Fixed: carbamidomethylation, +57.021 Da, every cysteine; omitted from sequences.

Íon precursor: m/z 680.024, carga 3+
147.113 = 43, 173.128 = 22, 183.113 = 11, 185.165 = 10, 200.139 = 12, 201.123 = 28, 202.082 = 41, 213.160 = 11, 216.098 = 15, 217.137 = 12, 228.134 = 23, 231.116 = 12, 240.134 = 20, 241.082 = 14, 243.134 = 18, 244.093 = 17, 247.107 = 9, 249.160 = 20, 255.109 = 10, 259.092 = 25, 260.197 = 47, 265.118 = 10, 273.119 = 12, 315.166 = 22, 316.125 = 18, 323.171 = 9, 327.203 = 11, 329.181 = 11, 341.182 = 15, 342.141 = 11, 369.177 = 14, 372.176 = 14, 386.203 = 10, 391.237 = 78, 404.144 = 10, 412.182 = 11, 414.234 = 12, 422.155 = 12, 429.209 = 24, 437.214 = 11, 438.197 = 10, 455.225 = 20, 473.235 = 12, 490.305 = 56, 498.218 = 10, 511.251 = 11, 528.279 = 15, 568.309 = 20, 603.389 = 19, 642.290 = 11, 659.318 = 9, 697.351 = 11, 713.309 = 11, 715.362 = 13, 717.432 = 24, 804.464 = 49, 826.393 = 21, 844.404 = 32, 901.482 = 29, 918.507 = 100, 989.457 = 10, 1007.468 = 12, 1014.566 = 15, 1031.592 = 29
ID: LSQGSIEEYLNSNIVMLK (confidence 99%)
Monoisotopic mass: 2037.0452 Da
Backbone bonds with an ion: 15 of 17
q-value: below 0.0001
Protein match: Aconitate hydratase B (acnB, B6EL27)
Observed mass: 2037.050 Da
Residues the ladder does not order: L1-S2, I6-E7
Assignments: 147.113 = y1 | 173.128 = a2 | 183.113 = b2-H2O | 185.165 = int IV-CO | 200.139 = int LN-CO | 201.123 = b2 | 202.082 = int NS | 213.160 = int IV | 216.098 = int SQ | 228.134 = int LN | 231.116 = int VM | 241.082 = int EE-H2O | 243.134 = int IE | 255.109 = int SQG-H2O | 259.092 = int EE | 260.197 = y2 | 273.119 = int SQG | 315.166 = int LNS | 316.125 = int NSN | 327.203 = int NIV | 329.181 = b3 | 369.177 = b4-NH3 | 372.176 = int IEE | 386.203 = b4 | 391.237 = y3 | 404.144 = int EEY-H2O | 414.234 = int SNIV | 422.155 = int EEY | 429.209 = int LNSN | 455.225 = b5-H2O | 473.235 = b5 | 490.305 = y4 | 568.309 = b6-H2O | 603.389 = y5 | 697.351 = b7-H2O | 715.362 = b7 | 717.432 = y6 | 804.464 = y7 | 826.393 = b8-H2O | 844.404 = b8 | 901.482 = y8-NH3 | 918.507 = y8 | 989.457 = b9-H2O | 1007.468 = b9 | 1014.566 = y9-NH3 | 1031.592 = y9

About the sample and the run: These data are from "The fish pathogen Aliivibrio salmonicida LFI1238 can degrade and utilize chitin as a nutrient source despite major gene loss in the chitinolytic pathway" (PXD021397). In terms of species, the sample is from Aliivibrio salmonicida LFI1238. Recorded for this sample: strain: LFI1238; medium: minimal medium with 1% beta-chitin as sole carbon source; time: mid-exponential phase. The proteins were cleaved with trypsin. Run on Q Exactive, fragmented with HCD.